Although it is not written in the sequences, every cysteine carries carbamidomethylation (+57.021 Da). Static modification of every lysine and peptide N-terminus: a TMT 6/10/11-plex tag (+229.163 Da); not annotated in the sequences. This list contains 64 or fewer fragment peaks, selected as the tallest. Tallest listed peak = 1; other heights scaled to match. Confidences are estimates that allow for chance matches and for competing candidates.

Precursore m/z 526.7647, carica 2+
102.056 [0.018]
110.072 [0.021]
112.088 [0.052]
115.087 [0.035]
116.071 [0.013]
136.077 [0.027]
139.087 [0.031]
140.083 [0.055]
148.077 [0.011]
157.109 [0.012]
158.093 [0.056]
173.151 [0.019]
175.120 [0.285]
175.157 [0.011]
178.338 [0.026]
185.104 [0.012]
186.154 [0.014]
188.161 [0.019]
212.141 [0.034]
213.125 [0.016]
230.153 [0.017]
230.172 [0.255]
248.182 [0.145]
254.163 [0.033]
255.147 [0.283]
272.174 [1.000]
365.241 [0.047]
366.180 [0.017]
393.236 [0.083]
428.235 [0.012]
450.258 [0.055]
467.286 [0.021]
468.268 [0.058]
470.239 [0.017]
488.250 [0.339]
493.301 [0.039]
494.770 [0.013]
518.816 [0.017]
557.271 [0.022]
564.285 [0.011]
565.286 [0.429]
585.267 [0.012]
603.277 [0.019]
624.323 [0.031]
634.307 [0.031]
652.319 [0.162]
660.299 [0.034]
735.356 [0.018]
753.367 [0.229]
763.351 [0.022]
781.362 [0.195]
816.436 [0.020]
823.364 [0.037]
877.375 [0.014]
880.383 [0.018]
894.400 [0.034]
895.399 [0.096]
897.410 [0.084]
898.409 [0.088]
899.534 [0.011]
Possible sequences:
#1 YGN[Deamidated]SEPR [99%]
Mods: deamidation on N3 | Formula: C42[13C]4H70N11[15N]O16 | Error: +1.1 ppm | Intensity explained: 77% | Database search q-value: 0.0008 | Measured neutral mass: 1051.515 Da | Residues whose order the peaks leave open: none
Peak identities: 102.056: E immonium, 112.088: R-NH3 immonium, 136.077: Y immonium, 157.109: y1-H2O, 158.093: y1-NH3, 175.120: y1, 230.172: cleaved tag, 254.163: y2-H2O, 255.147: y2-NH3, 272.174: y2, 365.241: a1, 393.236: b1, 450.258: b2, 470.239: y4-H2O, 488.250: y4, 565.286: b3, 585.267: y5-H2O, 603.277: y5, 624.323: a4, 634.307: b4-H2O, 652.319: b4, 660.299: y6, 753.367: a5, 763.351: b5-H2O, 781.362: b5

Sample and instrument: The study covers Homo sapiens and Rattus norvegicus. Enzyme: trypsin. Instrument: Orbitrap Fusion Lumos, HCD.